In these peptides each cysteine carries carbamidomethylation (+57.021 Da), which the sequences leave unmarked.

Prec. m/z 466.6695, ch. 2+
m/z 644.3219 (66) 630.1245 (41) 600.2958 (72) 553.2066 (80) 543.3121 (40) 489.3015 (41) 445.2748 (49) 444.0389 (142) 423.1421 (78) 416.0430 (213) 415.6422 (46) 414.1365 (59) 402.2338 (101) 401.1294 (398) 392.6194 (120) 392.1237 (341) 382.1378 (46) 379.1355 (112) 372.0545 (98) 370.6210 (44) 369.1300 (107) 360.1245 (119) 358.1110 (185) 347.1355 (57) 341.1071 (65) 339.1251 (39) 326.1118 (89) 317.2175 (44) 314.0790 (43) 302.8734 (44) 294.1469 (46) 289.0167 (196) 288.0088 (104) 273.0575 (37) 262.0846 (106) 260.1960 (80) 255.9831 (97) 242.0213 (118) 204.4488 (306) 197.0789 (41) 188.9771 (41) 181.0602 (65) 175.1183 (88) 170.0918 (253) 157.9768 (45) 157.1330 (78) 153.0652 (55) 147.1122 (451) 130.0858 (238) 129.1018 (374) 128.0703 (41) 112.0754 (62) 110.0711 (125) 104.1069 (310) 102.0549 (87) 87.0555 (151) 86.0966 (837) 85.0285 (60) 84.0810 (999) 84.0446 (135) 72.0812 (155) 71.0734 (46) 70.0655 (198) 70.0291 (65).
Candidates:
  NM[Oxidation]EQTIK with an iron(III) ion in place of three protons (+52.911 Da) (unlocalised) (confidence 35%)
  something else (confidence 65%)
Measured neutral mass: 931.324 Da
Ion assignments:
m/z 644.3219 (66) [unknown] 630.1245 (41) [unknown] 600.2958 (72) [unknown] 553.2066 (80) [unknown] 543.3121 (40) [unknown] 489.3015 (41) [y4+] 445.2748 (49) [unknown] 444.0389 (142) [b3+] 423.1421 (78) [unknown] 416.0430 (213) [a3+] 415.6422 (46) [unknown] 414.1365 (59) [unknown] 402.2338 (101) [unknown] 401.1294 (398) [unknown] 392.6194 (120) [unknown] 392.1237 (341) [unknown] 382.1378 (46) [unknown] 379.1355 (112) [unknown] 372.0545 (98) [unknown] 370.6210 (44) [unknown] 369.1300 (107) [unknown] 360.1245 (119) [unknown] 358.1110 (185) [unknown] 347.1355 (57) [unknown] 341.1071 (65) [unknown] 339.1251 (39) [unknown] 326.1118 (89) [unknown] 317.2175 (44) [unknown] 314.0790 (43) [unknown] 302.8734 (44) [unknown] 294.1469 (46) [unknown] 289.0167 (196) [unknown] 288.0088 (104) [unknown] 273.0575 (37) [unknown] 262.0846 (106) [b2+] 260.1960 (80) [y2+] 255.9831 (97) [unknown] 242.0213 (118) [unknown] 204.4488 (306) [unknown] 197.0789 (41) [unknown] 188.9771 (41) [unknown] 181.0602 (65) [unknown] 175.1183 (88) [unknown] 170.0918 (253) [unknown] 157.9768 (45) [unknown] 157.1330 (78) [unknown] 153.0652 (55) [unknown] 147.1122 (451) [y1+] 130.0858 (238) [y1-NH3+] 129.1018 (374) [y1-H2O+] 128.0703 (41) [unknown] 112.0754 (62) [unknown] 110.0711 (125) [unknown] 104.1069 (310) [unknown] 102.0549 (87) [unknown] 87.0555 (151) [a1+] 86.0966 (837) [imm L/I] 85.0285 (60) [unknown] 84.0810 (999) [imm K-NH3] 84.0446 (135) [imm Q-NH3] 72.0812 (155) [unknown] 71.0734 (46) [unknown] 70.0655 (198) [unknown] 70.0291 (65) [unknown].

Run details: Organism(s): Mus musculus. Conditions of this sample: genotype: wild type; treatment: anti-MCCA antibody pull-down. The protease here was trypsin. Note that the data were acquired on Q Exactive with HCD fragmentation.